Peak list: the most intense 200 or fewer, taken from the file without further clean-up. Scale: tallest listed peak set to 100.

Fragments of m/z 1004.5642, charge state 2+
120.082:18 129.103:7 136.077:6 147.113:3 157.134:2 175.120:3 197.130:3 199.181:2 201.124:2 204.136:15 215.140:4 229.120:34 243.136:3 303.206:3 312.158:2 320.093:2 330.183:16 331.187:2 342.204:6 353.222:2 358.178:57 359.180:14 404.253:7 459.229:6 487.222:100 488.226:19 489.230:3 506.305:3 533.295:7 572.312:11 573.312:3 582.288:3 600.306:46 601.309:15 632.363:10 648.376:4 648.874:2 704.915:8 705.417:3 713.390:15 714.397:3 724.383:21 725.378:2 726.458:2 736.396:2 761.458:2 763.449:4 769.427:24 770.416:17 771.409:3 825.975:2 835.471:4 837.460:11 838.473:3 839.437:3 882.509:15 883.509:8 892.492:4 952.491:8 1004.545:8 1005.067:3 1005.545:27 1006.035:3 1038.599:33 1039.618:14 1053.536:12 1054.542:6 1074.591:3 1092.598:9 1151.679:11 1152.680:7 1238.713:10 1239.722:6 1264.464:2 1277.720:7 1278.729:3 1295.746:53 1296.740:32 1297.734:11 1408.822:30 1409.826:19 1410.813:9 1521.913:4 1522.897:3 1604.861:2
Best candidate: (-17.03)-QFVEILGSLGVIHVETVGK
Conf.: near certain
Monoisotopic mass: 2007.1041 Da
Precursor mass error: +4.9 ppm
Bond coverage: 15 of 18
Precursor neutral mass: 2007.114 Da
Order taken from the database: Q1-V3, G10-V11
Peak assignments: b4 = 487.222, b3 = 358.178, y13 = 1295.746, b5 = 600.306, int VE = 229.120, y10 = 1038.599, y13 iso1 = 1296.740, y14 = 1408.822, y7 = 769.427, y14 iso1 = 1409.826, b4 iso1 = 488.226, immonium F = 120.082, b7 = 770.416, a3 = 330.183, b6 = 713.390, b5 iso1 = 601.309, y2 = 204.136, y8 = 882.509, b3 iso1 = 359.180, a5 = 572.312, y13 iso2 = 1297.734, y11 = 1151.679, y12 = 1238.713, y6 = 632.363, y14²⁺ = 704.915, y8 iso1 = 883.509, y1-H2O = 129.103, y11 iso1 = 1152.680, y5 = 533.295, y13-H2O = 1277.720, y4 = 404.253, a4 = 459.229, int VEI = 342.204, y12 iso1 = 1239.722, int EI-CO = 215.140, y15 = 1521.913, y13²⁺ = 648.376, y13-H2O iso1 = 1278.729, y14²⁺ iso1 = 705.417, b4 iso2 = 489.230, y1 = 147.113, b5-H2O = 582.288, b8-H2O = 839.437, int EI = 243.136, b6 iso1 = 714.397, y3 = 303.206, a5 iso1 = 573.312, b15 = 1604.861, a3 iso1 = 331.187, y13²⁺ iso1 = 648.874, y15²⁺ = 761.458, y16²⁺ = 825.975, int SL = 201.124

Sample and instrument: The sample was taken from Arabidopsis thaliana. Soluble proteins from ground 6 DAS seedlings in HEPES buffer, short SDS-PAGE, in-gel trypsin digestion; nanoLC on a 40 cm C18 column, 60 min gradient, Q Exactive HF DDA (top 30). Experimental condition: strain: Col-0; genotype: wild type; material: seedlings (cotyledons); treatment: lincomycin; time: 6 days after sowing; extract: soluble protein fraction. The protease used was trypsin.